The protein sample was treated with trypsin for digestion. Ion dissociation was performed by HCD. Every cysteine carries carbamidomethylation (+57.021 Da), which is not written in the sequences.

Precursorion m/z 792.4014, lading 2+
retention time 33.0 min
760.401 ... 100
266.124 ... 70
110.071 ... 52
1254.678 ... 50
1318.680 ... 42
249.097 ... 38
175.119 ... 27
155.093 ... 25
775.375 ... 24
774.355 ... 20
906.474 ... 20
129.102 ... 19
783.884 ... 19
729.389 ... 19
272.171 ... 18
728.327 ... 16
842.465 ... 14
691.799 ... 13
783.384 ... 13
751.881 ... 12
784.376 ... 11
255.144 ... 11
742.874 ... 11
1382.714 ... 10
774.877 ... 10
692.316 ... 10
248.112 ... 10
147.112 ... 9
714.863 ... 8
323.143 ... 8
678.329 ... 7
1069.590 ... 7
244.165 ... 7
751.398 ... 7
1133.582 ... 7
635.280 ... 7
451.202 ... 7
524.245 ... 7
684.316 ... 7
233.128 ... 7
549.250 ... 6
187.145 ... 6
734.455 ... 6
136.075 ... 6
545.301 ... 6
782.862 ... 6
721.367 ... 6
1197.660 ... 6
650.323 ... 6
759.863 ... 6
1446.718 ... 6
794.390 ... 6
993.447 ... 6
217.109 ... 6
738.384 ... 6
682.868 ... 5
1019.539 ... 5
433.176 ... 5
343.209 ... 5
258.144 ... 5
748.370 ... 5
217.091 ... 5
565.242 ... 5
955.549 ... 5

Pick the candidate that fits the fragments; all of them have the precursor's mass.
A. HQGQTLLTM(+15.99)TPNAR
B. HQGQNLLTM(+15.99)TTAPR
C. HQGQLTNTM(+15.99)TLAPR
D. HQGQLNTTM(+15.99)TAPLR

Answer: B, HQGQNLLTM(+15.99)TTAPR. Tally of matched b and y ions: 7 for A, 14 for B, 9 for C and 9 for D.

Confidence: 99%
Fragment ions: 175.12 [y1]; 272.17 [y2]; 343.21 [y3]; 545.30 [y5]; 906.47 [y8]; 1019.54 [y9]; 1133.58 [y10]; 1318.68 [y12]; 1446.72 [y13]; 266.12 [b2]; 323.14 [b3]; 451.20 [b4]; 565.24 [b5]; 678.33 [b6]; 255.14 [y2-NH3]; 729.39 [y7-CH4SO]; 775.38 [y7-H2O]; 842.47 [y8-CH4SO]; 955.55 [y9-CH4SO]; 1069.59 [y10-CH4SO]; 1197.66 [y11-CH4SO]; 1254.68 [y12-CH4SO]; 714.86 [y13-H2O++]; 248.11 [b2-H2O]; 249.10 [b2-NH3]; 760.40 [p-CH4SO++]; 783.38 [p-H2O++]; 783.88 [p-NH3++]; 110.07 [imm(H)]